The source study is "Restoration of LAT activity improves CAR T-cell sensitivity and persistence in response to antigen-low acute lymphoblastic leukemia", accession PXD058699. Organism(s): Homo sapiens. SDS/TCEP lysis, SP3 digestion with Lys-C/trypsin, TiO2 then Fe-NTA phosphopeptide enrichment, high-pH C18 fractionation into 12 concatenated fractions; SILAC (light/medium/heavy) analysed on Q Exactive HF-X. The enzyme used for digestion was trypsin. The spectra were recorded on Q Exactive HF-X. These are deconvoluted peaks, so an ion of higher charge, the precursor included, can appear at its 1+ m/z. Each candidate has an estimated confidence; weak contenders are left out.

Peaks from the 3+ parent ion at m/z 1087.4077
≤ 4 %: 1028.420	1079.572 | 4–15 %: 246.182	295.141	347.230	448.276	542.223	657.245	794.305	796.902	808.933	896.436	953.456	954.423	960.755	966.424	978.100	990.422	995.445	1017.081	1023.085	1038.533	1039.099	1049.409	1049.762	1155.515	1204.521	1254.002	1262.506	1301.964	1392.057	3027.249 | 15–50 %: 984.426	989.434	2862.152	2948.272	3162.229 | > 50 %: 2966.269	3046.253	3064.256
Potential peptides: {"SPQNDDHS(ph)DT(ph)DS(ph)EENRDNQQFLTTVK": 0.60, "S(ph)PQNDDHS(ph)DTDS(ph)EENRDNQQFLTTVK": 0.15, "S(ph)PQNDDHSDT(ph)DS(ph)EENRDNQQFLTTVK": 0.10}
The fragments leave the site open.
Neutral mass: 3259.201 Da
Peaks accounted for, assuming the first: 246.182 y2+, 295.141 b3-H2O+, 347.230 y3+, 448.276 y4+, 542.223 b5+, 657.245 b6+, 794.305 b7+, 796.902 y13++, 953.456 y16-H3PO4++